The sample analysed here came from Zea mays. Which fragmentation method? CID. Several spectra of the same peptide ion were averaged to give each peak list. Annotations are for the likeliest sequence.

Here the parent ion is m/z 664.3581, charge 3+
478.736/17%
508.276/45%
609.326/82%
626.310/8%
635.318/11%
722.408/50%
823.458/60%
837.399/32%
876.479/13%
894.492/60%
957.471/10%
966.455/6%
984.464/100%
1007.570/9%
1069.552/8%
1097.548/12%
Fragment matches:
y4 508.276
y5 609.326
b12-H2O²⁺ 626.310
b12²⁺ 635.318
y6 722.408
y7 823.458
b8 837.399
y8-H2O 876.479
y8 894.492
b9-H2O 966.455
b9 984.464
y9 1007.570
a10 1069.552
b10 1097.548
Ranked matches:
#1 LVTHVDDGFIATLTGLYR, probable, 90%
Modifications: none | Elemental formula: C91H143N23O27 | Share of listed intensity explained: 95%